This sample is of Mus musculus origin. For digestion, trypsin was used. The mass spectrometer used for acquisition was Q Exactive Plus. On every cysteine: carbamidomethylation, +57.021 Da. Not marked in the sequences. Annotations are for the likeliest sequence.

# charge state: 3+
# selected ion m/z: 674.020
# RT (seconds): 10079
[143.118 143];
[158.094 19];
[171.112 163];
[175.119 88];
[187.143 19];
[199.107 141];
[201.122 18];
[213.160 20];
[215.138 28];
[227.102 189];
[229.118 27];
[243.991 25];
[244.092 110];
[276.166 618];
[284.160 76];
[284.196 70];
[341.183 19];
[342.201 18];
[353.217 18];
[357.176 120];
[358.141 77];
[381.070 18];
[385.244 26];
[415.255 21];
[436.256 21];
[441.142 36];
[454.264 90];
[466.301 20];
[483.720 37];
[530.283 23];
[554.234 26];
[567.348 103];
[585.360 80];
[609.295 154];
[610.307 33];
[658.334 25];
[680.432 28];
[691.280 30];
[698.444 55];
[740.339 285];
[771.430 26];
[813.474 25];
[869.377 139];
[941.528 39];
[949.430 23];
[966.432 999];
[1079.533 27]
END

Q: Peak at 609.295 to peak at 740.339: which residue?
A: The interval measures 131.044 and matches methionine (M), residue mass 131.040.

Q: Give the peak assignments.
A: y8+ (966.432), y2+ (276.166), y6+ (740.339), int(PE) (227.102), b2+ (171.112), y5+ (609.295), a2+ (143.118), int(PE-CO) (199.107), y7+ (869.377), int(LDQ) (357.176), int(DQ) (244.092), b6-H2O+ (567.348), b5-H2O+ (454.264), y1+ (175.119), b6+ (585.360), int(PEM) (358.141), b3+ (284.196), b7+ (698.444), b9+ (941.528), y8++ (483.720), int(IT) (215.138), b7-H2O+ (680.432), int(LD) (229.118), b4+ (385.244), b8+ (813.474), int(ITSL) (415.255), int(VI) (213.160), int(IT-CO) (187.143), y1-NH3+ (158.094), int(SL) (201.122), int(LLD) (342.201)

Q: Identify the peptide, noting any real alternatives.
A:
1. AVITSLLDQIPEMFADTR, probability 99%

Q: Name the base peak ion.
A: Peak at m/z 966.432, assigned y8+: the last 8 residues (PEMFADTR), charge 1+.